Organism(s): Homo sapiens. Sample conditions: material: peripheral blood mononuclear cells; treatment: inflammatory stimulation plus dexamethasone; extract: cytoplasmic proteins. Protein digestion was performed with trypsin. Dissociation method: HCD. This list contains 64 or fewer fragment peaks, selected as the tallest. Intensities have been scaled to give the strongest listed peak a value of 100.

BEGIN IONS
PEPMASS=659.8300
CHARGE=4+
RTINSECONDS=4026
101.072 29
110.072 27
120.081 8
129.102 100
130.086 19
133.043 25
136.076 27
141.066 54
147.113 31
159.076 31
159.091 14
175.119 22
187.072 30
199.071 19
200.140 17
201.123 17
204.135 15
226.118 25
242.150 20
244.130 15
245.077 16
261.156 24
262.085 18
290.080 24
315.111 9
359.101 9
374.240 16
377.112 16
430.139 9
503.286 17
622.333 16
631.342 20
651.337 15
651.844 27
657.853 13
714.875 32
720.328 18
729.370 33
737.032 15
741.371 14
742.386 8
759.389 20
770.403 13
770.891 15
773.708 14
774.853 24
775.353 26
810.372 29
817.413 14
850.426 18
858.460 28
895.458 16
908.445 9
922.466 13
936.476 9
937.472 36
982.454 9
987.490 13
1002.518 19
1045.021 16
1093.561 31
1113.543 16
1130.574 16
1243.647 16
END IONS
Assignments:
ion	m/z
y1+	147.113
y2+	261.156
y3+	374.240
y4+	503.286
y5+	631.342
y6+	759.389
y8+	1002.518
y9+	1130.574
y10+	1243.647
y10++	622.333
y11++	657.853
y12++	714.875
y16++	922.466
b2+	187.072
b15++	817.413
y1-H2O+	129.102
y1-NH3+	130.086
y2-NH3+	244.130
y6-NH3+	742.386
y9-NH3+	1113.543
y13-NH3++	770.403
a2+	159.076
imm Q	101.072
imm H	110.072
Matches:
#1 ADLQNHLDTAQNALQDKQQELNK selected as M+1	0.35
#2 ADLQN(deam)HLDTAQNALQDKQQELNK	0.30
#3 ADLQ(deam)NHLDTAQNALQDKQQELNK	0.15
#4 ADLQNHLDTAQ(deam)NALQDKQQELNK	0.05